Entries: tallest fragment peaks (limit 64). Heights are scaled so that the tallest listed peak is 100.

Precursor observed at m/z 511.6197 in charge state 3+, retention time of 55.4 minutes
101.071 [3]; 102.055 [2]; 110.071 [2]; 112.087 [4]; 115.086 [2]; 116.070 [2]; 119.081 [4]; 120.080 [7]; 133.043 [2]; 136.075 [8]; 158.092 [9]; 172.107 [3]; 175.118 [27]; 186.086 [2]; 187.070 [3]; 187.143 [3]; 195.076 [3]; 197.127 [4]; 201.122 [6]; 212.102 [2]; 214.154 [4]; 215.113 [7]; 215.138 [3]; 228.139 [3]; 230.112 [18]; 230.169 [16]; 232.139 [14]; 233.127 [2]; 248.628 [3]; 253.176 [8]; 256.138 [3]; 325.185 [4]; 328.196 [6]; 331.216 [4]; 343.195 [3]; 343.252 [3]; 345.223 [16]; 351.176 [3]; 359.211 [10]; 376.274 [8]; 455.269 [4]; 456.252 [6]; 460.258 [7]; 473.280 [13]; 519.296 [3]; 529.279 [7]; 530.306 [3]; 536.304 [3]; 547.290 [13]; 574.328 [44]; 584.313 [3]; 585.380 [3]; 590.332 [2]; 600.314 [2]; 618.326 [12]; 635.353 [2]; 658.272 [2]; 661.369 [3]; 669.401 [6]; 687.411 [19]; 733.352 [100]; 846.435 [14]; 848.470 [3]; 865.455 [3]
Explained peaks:
Q immonium: 101.07
E immonium: 102.06
R-NH3 immonium: 112.09
y1-NH3: 158.09
y1: 175.12
internal-AD: 187.07
internal-LT-CO: 187.14
internal-LT-H2O: 197.13
internal-TQ-H2O: 212.10
y2-NH3: 215.11
internal-LT: 215.14
internal-TQ: 230.11
cleaved tag: 230.17
y2: 232.14
internal-LTQ-H2O: 325.19
y3-NH3: 328.20
a1: 331.22
internal-LTQ: 343.20
y3: 345.22
b1: 359.21
y4-H2O: 455.27
y4-NH3: 456.25
b2: 460.26
y4: 473.28
a3: 519.30
b3-H2O: 529.28
b3: 547.29
y5: 574.33
a4: 590.33
b4-H2O: 600.31
b4: 618.33
y6-H2O: 669.40
y6: 687.41
b5: 733.35
b6: 846.44
ID: (tmt)-ETSADILTQIGR (very high, 99%)
Modified residues: a TMT 6/10/11-plex tag on the N-terminus
Error: -2.3 ppm
Share of listed intensity explained: 80%
Cleavages seen: 11 of 11
Organism: Mus musculus

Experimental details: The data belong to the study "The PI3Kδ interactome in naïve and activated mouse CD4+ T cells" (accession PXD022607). Source organism: Mus musculus. Recorded for this sample: material: CD4+ T cell blasts; extract: streptavidin affinity purification; mixed: p110δ-AviTag vs control pull-down, unstimulated vs TCR-stimulated. Proteins were proteolysed with trypsin. Which instrument and fragmentation? Q Exactive Plus and HCD.